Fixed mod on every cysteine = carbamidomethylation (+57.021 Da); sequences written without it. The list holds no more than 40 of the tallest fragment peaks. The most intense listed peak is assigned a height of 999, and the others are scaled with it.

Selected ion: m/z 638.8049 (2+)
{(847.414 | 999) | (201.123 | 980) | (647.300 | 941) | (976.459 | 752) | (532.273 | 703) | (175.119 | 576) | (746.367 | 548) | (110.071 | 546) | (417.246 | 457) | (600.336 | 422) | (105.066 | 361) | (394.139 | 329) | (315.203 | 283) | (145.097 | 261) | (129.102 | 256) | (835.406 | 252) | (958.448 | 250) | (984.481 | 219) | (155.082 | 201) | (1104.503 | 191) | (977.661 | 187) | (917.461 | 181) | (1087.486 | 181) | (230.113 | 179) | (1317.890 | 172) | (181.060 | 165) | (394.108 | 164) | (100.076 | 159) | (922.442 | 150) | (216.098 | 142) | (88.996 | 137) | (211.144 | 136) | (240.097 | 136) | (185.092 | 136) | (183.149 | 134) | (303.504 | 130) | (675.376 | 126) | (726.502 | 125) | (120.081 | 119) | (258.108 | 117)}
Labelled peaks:
145.097  a2
155.082  b2-H2O
175.119  y1
201.123  internal-TV
230.113  internal-TQ
240.097  internal-QE-H2O
258.108  internal-QE
417.246  y3
532.273  y4
647.300  y5
746.367  y6
847.414  y7
958.448  y8-H2O
976.459  y8
1087.486  y9-NH3
Rank 1: ATQETVDDLER (very high, 99%)
Modified residues: none; Molecular formula: C51H85N15O23; Calculated monoisotopic mass: 1275.5943 Da; Precursor error: +0.8 ppm; Cleavages seen: 7 of 10; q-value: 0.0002

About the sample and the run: The origin of the sample is Schistosoma mansoni. The study maps the proteins of the esophagus and gut of adult Schistosoma mansoni to find vaccine candidates targeted by protective immunity. Dissected esophageal fragments and male heads were compared by shotgun proteomics with the posterior third of the male body, used as a reference proteome for relative quantification. The sample: material: esophageal fragment; time: adult, 45 days after mouse infection. Proteolysis was carried out with trypsin.